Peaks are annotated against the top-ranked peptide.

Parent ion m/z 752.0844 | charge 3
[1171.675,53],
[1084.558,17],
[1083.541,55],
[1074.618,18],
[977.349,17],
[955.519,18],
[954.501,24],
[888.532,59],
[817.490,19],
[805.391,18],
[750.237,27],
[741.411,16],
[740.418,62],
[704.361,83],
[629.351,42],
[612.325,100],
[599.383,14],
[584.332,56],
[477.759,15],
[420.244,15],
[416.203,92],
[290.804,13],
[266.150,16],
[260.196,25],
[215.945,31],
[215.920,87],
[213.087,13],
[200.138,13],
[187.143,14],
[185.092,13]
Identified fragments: {"y2": 260.196, "y3++": 187.143, "y7": 817.490, "y8": 888.532, "y10": 1074.618, "y11": 1171.675, "b3": 416.203, "b5": 612.325, "b6": 740.418, "b7++": 420.244, "b8": 954.501, "b8++": 477.759, "b9": 1083.541, "a5": 584.332, "int. PS": 185.092}
Best match: RMQPVKVDEPSVAETITILK [near certain, 99%]
Elemental formula: C99H172N26O31S | Calculated mass: 2253.2403 Da | Explained intensity: 59% | Bonds covered: 11 of 19 | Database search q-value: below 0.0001 | From protein: ATP-dependent Clp protease ATP-binding subunit (IGS65_005135, A0AAX1JZI0) | Position in protein: 284-303 | Protein's organism: Streptococcus mutans | Residues whose order the peaks leave open: R1-Q3, P4-V5, S11-V12, E14-T17, L19-K20

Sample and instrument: The sample was taken from Streptococcus mutans serotype C. Conditions of this sample: material: cytoplasmic membrane; medium: Terleckyj defined medium; genotype: srtA deletion. The sample was digested using trypsin. MS instrument: Q Exactive HF.